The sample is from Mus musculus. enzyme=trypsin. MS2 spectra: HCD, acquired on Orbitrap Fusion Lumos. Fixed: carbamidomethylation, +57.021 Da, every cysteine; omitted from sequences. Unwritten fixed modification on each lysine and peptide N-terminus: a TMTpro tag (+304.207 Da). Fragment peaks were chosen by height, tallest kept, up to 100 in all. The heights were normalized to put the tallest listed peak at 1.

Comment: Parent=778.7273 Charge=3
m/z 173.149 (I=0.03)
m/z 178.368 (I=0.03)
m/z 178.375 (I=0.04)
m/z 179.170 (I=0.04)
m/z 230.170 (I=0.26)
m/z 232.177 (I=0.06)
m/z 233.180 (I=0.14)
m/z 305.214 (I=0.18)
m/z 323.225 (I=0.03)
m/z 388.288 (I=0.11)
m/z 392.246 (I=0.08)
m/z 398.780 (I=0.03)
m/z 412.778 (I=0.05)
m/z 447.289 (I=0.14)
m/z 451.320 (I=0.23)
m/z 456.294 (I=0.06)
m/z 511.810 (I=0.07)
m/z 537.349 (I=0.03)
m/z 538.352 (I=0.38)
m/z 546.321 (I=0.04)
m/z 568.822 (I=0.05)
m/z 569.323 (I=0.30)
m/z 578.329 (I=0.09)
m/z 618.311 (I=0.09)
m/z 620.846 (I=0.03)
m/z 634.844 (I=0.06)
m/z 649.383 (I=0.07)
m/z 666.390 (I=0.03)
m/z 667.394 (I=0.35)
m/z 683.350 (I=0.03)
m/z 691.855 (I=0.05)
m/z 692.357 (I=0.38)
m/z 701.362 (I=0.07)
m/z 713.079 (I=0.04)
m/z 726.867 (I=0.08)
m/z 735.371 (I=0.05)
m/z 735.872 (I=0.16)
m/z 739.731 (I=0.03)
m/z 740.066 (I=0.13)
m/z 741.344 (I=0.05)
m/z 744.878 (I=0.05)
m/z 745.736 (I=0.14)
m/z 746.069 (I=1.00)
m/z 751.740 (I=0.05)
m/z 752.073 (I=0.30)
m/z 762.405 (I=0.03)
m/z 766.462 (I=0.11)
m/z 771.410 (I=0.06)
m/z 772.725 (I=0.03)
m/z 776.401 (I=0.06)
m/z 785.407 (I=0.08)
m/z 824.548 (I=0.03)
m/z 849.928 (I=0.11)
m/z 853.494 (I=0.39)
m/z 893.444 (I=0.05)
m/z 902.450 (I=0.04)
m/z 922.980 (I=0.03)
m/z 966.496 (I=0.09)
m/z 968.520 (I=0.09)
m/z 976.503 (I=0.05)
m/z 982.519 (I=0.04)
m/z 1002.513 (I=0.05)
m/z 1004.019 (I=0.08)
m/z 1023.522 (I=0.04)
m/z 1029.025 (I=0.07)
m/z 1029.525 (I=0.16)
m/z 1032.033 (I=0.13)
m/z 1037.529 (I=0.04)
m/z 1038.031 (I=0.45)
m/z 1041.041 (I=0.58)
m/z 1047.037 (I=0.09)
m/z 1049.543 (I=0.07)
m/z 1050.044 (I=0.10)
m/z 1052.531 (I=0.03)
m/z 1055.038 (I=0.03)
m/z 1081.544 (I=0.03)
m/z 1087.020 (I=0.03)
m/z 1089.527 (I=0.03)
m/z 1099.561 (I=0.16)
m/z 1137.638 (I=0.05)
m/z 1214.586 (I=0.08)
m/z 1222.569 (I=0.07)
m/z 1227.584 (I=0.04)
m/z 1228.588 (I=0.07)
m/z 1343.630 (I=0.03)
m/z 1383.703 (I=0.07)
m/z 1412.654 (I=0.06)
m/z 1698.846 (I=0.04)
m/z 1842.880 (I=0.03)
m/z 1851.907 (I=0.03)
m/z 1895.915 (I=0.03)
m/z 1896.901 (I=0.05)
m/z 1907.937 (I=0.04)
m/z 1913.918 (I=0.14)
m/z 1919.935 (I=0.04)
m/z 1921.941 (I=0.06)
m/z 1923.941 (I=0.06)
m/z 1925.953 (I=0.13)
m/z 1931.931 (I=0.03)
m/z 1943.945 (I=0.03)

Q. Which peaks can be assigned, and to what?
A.
305.214  cleaved tag
392.246  b1
412.778  b2++
447.289  b3-H3PO4++
451.320  y1
511.810  b4-H3PO4++
538.352  y2
569.323  b5-H3PO4++
618.311  b5++
634.844  b6-H3PO4++
649.383  y3-H2O
667.394  y3
692.357  b7-H3PO4++
735.872  b8-H3PO4++
741.344  b7++
746.069  precursor-H3PO4+++
766.462  y4
772.725  precursor-H2O+++
785.407  b9-H3PO4++
824.548  b2
849.928  b10-H3PO4++
853.494  y5
893.444  b11-H3PO4++
922.980  y11-H3PO4++
968.520  y6
1081.544  y7-H2O
1099.561  y7
1137.638  b5-H3PO4
1214.586  y8
1343.630  y9
1383.703  b7-H3PO4
1412.654  y10-H3PO4
1698.846  b10-H3PO4

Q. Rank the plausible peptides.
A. SKS[+79.9663]EDMDSVESK
Posterior probability: 0.99